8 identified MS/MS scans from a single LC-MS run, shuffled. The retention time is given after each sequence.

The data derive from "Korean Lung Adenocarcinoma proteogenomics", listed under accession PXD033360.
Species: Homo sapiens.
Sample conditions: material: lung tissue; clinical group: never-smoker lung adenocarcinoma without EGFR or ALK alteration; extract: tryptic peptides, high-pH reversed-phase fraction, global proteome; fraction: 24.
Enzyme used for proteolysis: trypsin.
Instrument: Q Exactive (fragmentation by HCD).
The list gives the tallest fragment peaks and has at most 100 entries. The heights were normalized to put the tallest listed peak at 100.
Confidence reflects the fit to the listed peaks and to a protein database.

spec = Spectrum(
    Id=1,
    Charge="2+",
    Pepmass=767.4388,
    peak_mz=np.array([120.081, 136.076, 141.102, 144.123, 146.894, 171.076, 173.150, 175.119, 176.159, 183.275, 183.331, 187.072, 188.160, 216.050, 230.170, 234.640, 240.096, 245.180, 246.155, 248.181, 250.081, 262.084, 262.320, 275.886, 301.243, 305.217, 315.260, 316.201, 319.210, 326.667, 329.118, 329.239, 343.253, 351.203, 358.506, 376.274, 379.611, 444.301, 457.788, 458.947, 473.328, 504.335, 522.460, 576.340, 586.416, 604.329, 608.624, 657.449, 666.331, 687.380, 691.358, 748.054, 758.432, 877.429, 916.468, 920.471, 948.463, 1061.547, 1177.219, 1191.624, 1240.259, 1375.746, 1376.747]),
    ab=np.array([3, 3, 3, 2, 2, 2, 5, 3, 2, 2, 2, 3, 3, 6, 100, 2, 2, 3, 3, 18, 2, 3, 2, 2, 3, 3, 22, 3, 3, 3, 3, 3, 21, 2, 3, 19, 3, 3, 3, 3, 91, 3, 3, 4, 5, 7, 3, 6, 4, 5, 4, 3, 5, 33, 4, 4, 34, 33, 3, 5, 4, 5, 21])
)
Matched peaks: 376.274 y1+, 473.328 y2+, 586.416 y3+, 657.449 y4+, 1191.624 y9+, 343.253 b1+, 444.301 b2+, 604.329 b3+, 691.358 b4+, 877.429 b6+, 948.463 b7+, 1061.547 b8+, 315.260 a1+, 576.340 a3+, 920.471 a7+, 758.432 prec-H2O++, 187.072 int(GE), 262.084 int(TC(cam)), 230.170 tag ion
Interpretation: (tmt)-ITC(cam)SGEALPK(tmt)
Confidence: high
Other contenders: none close
Eluted at 123.7 min

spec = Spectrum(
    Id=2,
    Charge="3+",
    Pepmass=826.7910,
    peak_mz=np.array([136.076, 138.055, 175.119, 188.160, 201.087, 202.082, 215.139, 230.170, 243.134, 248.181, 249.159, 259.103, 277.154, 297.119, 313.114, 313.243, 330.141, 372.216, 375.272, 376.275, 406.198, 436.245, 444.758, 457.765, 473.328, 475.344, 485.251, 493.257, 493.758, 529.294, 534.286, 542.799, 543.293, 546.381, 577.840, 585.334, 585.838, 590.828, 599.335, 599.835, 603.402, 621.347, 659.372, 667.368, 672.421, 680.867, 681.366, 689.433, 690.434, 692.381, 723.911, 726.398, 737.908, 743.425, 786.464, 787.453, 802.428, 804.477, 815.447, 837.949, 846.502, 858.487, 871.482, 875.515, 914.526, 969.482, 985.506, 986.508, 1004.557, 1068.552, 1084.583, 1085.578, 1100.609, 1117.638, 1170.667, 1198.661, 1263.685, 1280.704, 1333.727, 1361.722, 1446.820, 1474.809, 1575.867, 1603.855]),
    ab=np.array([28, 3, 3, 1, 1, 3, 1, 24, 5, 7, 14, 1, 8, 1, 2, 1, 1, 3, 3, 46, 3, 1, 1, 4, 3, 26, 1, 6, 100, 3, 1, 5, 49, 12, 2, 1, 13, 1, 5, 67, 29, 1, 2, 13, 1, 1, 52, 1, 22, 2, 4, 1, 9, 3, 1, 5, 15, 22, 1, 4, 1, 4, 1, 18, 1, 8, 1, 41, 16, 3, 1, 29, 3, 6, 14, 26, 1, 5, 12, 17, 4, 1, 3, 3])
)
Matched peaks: 376.275 y1+, 475.344 y2+, 546.381 y3+, 603.402 y4+, 690.434 y5+, 804.477 y6+, 875.515 y7+, 1004.557 y8+, 1117.638 y9+, 1280.704 y10+, 743.425 b4+, 372.216 b4++, 871.482 b6+, 436.245 b6++, 986.508 b7+, 493.758 b7++, 1085.578 b8+, 543.293 b8++, 1198.661 b9+, 599.835 b9++, 1361.722 b10+, 681.366 b10++, 1474.809 b11+, 737.908 b11++, 1603.855 b12+, 802.428 b12++, 837.949 b13++, 672.421 y5-H2O+, 786.464 y6-H2O+, 787.453 y6-NH3+, 858.487 y7-NH3+, 1100.609 y9-NH3+, 1263.685 y10-NH3+, 726.398 b4-NH3+, 969.482 b7-NH3+, 1068.552 b8-NH3+, 534.286 b8-H2O++, 590.828 b9-H2O++, 1170.667 a9+, 1333.727 a10+, 1446.820 a11+, 201.087 int(EA), 202.082 int(NS), 215.139 int(IE-CO), 243.134 int(IE), 249.159 int(IY-CO), 259.103 int(NSG), 277.154 int(IY), 330.141 int(ANSG), 406.198 int(YIE), 136.076 imm(Y), 230.170 tag ion
Interpretation: (tmt)-ERVEAGDVIYIEANSGAVK(tmt)
Confidence: fairly high
Other contenders: none close
Eluted at 141.0 min

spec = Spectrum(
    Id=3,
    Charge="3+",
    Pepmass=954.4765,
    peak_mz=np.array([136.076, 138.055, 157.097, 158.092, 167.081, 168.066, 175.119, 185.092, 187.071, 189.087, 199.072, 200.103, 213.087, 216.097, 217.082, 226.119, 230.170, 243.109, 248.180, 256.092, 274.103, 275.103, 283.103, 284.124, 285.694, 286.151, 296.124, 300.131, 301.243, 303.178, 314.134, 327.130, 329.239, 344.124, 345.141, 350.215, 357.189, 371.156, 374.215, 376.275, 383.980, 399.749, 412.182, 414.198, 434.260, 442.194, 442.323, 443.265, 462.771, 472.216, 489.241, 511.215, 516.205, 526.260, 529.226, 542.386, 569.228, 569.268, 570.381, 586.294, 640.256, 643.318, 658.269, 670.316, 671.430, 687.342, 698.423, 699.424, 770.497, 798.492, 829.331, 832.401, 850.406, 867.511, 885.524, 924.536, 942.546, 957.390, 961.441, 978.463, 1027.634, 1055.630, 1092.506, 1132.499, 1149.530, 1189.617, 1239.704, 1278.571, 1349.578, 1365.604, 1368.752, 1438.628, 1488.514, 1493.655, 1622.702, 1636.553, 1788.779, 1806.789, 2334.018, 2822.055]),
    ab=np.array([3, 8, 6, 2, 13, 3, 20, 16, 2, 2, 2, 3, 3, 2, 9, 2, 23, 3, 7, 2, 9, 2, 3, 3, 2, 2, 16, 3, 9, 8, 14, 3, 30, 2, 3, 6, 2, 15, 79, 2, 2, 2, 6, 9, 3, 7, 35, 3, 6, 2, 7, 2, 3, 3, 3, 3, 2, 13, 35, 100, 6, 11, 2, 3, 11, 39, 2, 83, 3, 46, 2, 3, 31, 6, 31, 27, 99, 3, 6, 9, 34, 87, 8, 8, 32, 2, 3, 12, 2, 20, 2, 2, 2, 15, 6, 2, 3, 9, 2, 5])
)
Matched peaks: 175.119 y1+, 303.178 y2+, 374.215 y3+, 489.241 y4+, 586.294 y5+, 687.342 y6+, 850.406 y7+, 978.463 y8+, 1092.506 y9+, 1149.530 y10+, 1278.571 y11+, 1365.604 y12+, 1493.655 y14+, 1622.702 y15+, 1806.789 y17+, 329.239 b1+, 442.323 b2+, 570.381 b3+, 699.424 b4+, 798.492 b5+, 885.524 b6+, 942.546 b7+, 1055.630 b8+, 1239.704 b10+, 1368.752 b11+, 158.092 y1-NH3+, 286.151 y2-NH3+, 357.189 y3-NH3+, 472.216 y4-NH3+, 569.268 y5-NH3+, 670.316 y6-NH3+, 832.401 y7-H2O+, 961.441 y8-NH3+, 1132.499 y10-NH3+, 1788.779 y17-H2O+, 867.511 b6-H2O+, 924.536 b7-H2O+, 301.243 a1+, 542.386 a3+, 671.430 a4+, 770.497 a5+, 1027.634 a8+, 157.097 int(PS-CO), 167.081 int(PS-H2O), 185.092 int(PS), 187.071 int(EG), 189.087 int(SE-CO), 199.072 int(SE-H2O), 200.103 int(AQ), 213.087 int(PD), 216.097 int(GAS), 217.082 int(SE), 243.109 int(NQ), 256.092 int(SEG-H2O), 274.103 int(SEG), 284.124 int(PDA), 296.124 int(PSE-H2O), 300.131 int(GNQ), 314.134 int(PSE), 345.141 int(SEGA), 371.156 int(PSEG), 412.182 int(PDAQ), 442.194 int(PSEGA), 529.226 int(PSEGAS), 136.076 imm(Y), 230.170 tag ion
Interpretation: (tmt)-VIQEVSGLPSEGASEGNQYTPDAQR
Confidence: high
Other contenders: none close
Eluted at 146.8 min

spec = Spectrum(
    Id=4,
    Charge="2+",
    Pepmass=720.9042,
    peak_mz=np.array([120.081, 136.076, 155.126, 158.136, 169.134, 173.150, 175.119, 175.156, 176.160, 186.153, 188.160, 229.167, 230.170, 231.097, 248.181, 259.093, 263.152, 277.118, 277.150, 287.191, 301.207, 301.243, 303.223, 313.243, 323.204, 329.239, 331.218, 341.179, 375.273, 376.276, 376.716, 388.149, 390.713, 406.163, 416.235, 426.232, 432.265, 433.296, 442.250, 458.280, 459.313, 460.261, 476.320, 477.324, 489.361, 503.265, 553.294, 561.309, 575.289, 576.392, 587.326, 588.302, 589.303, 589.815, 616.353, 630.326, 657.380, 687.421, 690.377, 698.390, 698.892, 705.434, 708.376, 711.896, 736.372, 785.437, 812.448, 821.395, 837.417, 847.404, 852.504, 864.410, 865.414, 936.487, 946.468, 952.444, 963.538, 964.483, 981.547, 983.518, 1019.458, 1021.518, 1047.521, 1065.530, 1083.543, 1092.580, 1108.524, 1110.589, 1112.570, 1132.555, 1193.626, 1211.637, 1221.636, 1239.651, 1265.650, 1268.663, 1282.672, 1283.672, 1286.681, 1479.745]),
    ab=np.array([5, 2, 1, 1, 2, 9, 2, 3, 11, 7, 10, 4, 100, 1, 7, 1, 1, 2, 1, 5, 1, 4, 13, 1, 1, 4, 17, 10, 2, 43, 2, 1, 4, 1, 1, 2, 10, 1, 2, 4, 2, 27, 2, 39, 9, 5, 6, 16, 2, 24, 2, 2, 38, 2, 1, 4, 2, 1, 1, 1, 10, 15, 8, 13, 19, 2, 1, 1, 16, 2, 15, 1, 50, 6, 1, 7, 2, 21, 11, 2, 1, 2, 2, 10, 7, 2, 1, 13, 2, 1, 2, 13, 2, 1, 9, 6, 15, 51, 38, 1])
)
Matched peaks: 376.276 y1+, 477.324 y2+, 576.392 y3+, 705.434 y4+, 852.504 y5+, 981.547 y6+, 1110.589 y7+, 331.218 b1+, 460.261 b2+, 589.303 b3+, 736.372 b4+, 865.414 b5+, 964.483 b6+, 1065.530 b7+, 459.313 y2-H2O+, 687.421 y4-H2O+, 963.538 y6-H2O+, 1092.580 y7-H2O+, 442.250 b2-H2O+, 847.404 b5-H2O+, 946.468 b6-H2O+, 1047.521 b7-H2O+, 303.223 a1+, 432.265 a2+, 561.309 a3+, 708.376 a4+, 837.417 a5+, 936.487 a6+, 711.896 prec-H2O++, 231.097 int(EE-CO), 259.093 int(EE), 277.118 int(EF), 388.149 int(EEF-H2O), 406.163 int(EEF), 120.081 imm(F), 230.170 tag ion
Interpretation: (tmt)-TEEFEVTK(tmt)
Confidence: high
Other contenders: none close
Eluted at 126.5 min

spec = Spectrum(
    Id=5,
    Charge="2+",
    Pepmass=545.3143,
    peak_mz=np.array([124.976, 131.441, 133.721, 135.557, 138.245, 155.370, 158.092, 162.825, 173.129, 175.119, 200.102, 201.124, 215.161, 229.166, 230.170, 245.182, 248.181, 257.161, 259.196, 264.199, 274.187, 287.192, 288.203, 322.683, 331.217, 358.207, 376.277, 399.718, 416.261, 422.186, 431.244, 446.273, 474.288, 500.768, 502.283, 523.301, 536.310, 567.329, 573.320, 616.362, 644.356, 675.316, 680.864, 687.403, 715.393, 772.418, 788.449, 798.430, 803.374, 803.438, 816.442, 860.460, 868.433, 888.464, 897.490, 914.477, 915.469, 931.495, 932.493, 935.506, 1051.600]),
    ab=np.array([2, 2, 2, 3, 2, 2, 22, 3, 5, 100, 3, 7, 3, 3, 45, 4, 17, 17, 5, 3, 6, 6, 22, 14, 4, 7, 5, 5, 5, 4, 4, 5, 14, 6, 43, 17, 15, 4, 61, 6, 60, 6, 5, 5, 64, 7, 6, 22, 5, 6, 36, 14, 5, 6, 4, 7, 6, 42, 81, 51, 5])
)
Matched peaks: 175.119 y1+, 274.187 y2+, 446.273 y4+, 803.438 y9+, 287.192 b1+, 431.244 b3+, 502.283 b4+, 573.320 b5+, 644.356 b6+, 715.393 b7+, 816.442 b8+, 158.092 y1-NH3+, 257.161 y2-NH3+, 358.207 y3-NH3+, 798.430 b8-H2O+, 259.196 a1+, 474.288 a4+, 616.362 a6+, 687.403 a7+, 788.449 a8+, 536.310 prec-H2O++, 173.129 int(TV-CO), 200.102 int(GAA), 201.124 int(TV), 230.170 tag ion
Interpretation: (tmt)-GSGAAAATVR
Confidence: high
Other contenders: none close
Eluted at 73.6 min

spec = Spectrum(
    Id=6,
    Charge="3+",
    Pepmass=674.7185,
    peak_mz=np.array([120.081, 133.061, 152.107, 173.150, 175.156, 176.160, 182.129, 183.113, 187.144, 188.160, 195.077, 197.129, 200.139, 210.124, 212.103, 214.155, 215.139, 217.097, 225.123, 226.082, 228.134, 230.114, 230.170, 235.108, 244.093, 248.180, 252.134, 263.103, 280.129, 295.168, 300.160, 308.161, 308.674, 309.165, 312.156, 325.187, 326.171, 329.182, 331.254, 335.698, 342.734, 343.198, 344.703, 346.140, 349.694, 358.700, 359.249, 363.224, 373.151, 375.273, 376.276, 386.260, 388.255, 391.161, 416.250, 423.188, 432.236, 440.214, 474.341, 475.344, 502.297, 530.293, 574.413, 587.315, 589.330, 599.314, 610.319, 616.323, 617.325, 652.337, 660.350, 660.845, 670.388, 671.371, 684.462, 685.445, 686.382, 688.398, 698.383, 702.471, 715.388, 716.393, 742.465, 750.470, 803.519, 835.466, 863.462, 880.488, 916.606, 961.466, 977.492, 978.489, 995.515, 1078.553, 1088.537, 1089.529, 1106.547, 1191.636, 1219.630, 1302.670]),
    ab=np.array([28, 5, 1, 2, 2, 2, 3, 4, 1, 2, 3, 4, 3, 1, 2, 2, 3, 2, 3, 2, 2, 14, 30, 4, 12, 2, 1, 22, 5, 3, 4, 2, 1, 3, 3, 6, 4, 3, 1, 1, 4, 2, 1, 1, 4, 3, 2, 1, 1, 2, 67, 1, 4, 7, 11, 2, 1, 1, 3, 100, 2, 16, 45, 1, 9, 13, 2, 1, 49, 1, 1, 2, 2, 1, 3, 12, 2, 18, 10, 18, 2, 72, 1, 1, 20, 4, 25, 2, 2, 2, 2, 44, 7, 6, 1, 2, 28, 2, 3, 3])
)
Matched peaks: 376.276 y1+, 475.344 y2+, 574.413 y3+, 702.471 y4+, 803.519 y5+, 916.606 y6+, 416.250 b1+, 530.293 b2+, 617.325 b3+, 716.393 b4+, 863.462 b5+, 978.489 b6+, 1106.547 b7+, 1219.630 b8+, 359.249 y1-NH3+, 684.462 y4-H2O+, 685.445 y4-NH3+, 599.314 b3-H2O+, 698.383 b4-H2O+, 961.466 b6-NH3+, 1088.537 b7-H2O+, 1089.529 b7-NH3+, 1302.670 b9-H2O+, 388.255 a1+, 502.297 a2+, 589.330 a3+, 688.398 a4+, 835.466 a5+, 1078.553 a7+, 1191.636 a8+, 187.144 int(LT-CO), 197.129 int(LT-H2O), 200.139 int(QV-CO), 212.103 int(TQ-H2O), 215.139 int(LT), 228.134 int(QV), 230.114 int(TQ), 235.108 int(FD-CO), 244.093 int(DQ), 263.103 int(FD), 325.187 int(QLT-H2O), 329.182 int(TQV), 343.198 int(QLT), 391.161 int(FDQ), 120.081 imm(F), 230.170 tag ion
Interpretation: (tmt)-WNSVFDQLTQVVK(tmt)
Confidence: high
Other contenders: none close
Eluted at 176.5 min

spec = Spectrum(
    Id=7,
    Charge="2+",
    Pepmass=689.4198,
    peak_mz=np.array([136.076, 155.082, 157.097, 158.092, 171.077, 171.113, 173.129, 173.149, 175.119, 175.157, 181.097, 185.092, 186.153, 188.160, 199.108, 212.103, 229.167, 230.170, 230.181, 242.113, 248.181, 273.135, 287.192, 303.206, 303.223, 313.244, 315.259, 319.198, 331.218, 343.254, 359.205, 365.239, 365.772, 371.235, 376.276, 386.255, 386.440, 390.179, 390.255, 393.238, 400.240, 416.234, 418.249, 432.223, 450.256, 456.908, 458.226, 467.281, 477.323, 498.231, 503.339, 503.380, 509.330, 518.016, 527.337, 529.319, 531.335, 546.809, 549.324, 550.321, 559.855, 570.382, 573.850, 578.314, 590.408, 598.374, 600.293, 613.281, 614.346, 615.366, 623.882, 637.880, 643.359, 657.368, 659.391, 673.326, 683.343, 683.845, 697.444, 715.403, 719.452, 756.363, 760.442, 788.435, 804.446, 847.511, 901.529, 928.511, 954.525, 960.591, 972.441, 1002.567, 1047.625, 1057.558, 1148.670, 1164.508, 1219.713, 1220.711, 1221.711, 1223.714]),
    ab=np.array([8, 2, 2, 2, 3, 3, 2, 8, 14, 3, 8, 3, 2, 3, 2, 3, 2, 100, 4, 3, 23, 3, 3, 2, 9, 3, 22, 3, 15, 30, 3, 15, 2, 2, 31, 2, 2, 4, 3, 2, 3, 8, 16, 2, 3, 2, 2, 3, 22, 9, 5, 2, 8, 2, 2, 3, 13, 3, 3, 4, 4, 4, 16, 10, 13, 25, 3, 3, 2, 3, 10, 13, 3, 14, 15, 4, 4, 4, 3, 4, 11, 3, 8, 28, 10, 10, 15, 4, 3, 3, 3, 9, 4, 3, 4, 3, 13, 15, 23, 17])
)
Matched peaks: 376.276 y1+, 477.323 y2+, 590.408 y3+, 719.452 y4+, 847.511 y5+, 960.591 y6+, 1047.625 y7+, 331.218 b1+, 418.249 b2+, 531.335 b3+, 659.391 b4+, 788.435 b5+, 1002.567 b7+, 400.240 b2-H2O+, 303.223 a1+, 390.255 a2+, 503.339 a3+, 760.442 a5+, 458.226 int(SLQE), 230.170 tag ion
Interpretation: (tmt)-TSLQEITK(tmt)
Confidence: high
Other contenders: none close
Eluted at 124.1 min

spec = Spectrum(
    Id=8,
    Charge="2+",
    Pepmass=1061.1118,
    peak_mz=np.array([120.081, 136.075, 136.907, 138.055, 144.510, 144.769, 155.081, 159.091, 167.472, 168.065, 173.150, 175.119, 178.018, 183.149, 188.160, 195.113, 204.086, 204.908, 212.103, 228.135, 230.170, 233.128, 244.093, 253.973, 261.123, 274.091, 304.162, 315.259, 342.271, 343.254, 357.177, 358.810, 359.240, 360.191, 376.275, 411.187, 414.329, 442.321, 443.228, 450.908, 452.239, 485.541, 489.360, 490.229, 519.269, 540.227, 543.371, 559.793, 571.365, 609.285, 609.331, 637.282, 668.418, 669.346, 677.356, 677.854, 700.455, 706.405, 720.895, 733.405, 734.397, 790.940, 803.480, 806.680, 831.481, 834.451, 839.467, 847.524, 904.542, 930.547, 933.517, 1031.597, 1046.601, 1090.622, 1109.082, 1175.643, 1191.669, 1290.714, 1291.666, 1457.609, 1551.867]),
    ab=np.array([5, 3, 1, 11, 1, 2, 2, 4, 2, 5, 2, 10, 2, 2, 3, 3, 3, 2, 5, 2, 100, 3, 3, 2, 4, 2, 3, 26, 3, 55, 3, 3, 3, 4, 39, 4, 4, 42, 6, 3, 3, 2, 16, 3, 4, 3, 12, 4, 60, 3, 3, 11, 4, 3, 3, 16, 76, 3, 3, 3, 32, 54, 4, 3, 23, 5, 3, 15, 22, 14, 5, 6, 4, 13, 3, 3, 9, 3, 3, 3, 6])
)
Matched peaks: 376.275 y1+, 489.360 y2+, 700.455 y4+, 847.524 y5+, 904.542 y6+, 1090.622 y7+, 1191.669 y8+, 343.254 b1+, 442.321 b2+, 571.365 b3+, 668.418 b4+, 831.481 b5+, 930.547 b6+, 1031.597 b7+, 315.259 a1+, 414.329 a2+, 543.371 a3+, 803.480 a5+, 212.103 int(PN), 228.135 int(NL), 233.128 int(PY-CO), 261.123 int(PY), 360.191 int(PYV), 120.081 imm(F), 136.075 imm(Y), 159.091 imm(W), 230.170 tag ion
Interpretation: (tmt)-IVEPYVTWGFPNLK(tmt)
Confidence: high
Other contenders: none close
Eluted at 175.6 min